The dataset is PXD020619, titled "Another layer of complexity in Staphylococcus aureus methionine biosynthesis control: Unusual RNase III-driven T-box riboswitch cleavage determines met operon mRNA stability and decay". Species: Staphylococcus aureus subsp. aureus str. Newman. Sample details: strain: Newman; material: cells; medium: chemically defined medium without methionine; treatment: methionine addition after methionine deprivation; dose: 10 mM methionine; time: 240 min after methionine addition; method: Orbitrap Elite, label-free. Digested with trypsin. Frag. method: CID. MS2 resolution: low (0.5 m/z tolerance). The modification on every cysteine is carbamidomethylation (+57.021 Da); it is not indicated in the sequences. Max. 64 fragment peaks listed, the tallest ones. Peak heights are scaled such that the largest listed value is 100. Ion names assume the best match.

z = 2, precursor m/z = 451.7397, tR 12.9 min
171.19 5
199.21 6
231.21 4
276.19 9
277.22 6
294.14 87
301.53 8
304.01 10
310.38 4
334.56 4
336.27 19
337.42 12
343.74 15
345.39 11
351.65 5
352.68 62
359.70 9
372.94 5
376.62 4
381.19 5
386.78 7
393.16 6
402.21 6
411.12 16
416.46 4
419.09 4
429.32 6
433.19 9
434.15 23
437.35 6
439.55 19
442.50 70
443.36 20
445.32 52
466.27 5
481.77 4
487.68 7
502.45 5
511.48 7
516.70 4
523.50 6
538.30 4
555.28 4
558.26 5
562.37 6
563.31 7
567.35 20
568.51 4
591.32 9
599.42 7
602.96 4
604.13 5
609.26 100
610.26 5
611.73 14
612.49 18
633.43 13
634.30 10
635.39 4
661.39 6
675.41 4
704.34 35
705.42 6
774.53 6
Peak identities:
609.26,b6
294.14,y2
442.50,prec-H2O++
352.68,y6++
704.34,y6
567.35,y5
336.27,b3
343.74,y6-H2O++
276.19,y2-H2O
591.32,b6-H2O
437.35,b4
705.42,y6 iso1
199.21,b2
610.26,b6 iso1
171.19,a2
568.51,y5 iso1
Sequence: VVHTGDFK
Match probability: 99%
Close rivals: none in contention
Chemical formula: C41H63N11O12
Calculated monoisotopic mass: 901.4658 Da
Precursor mass error: -1.0 ppm
Intensity explained: 52%
Bonds covered: 4 of 7
Protein: Ribonuclease J 1 (rnj1, Q99V09)
Position in protein: 159-166
Order not fixed by the main ion series: G5-D6, F7-K8